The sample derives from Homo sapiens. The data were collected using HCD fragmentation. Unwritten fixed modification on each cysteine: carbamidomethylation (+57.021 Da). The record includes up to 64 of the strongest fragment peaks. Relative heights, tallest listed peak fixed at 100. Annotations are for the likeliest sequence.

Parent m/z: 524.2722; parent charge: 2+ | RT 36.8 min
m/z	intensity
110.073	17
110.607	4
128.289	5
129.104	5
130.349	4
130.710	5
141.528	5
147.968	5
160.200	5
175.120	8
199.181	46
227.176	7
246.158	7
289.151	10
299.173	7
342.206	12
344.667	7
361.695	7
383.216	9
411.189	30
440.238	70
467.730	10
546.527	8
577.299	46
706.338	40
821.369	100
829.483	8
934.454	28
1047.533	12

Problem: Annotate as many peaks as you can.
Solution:
- 175.120: y1
- 246.158: y2
- 383.216: y3
- 440.238: y4
- 577.299: y5
- 289.151: y5(2+)
- 706.338: y6
- 821.369: y7
- 411.189: y7(2+)
- 934.454: y8
- 467.730: y8(2+)
- 227.176: b2
- 342.206: b3
- 344.667: y6-H2O(2+)
- 199.181: a2
- 1047.533: parent
- 110.073: immonium H

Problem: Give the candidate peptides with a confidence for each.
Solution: LLDEHGHAR
Conf.: 0.99

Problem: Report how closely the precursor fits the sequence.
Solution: Theory gives m/z 524.2701; the error is then +3.9 ppm.

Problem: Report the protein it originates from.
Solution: G protein-coupled receptor kinase 3 (GRK3, P35626), residues 324 to 332.

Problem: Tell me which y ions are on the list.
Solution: y1, y2, y3, y4, y5, y6, y7 and y8.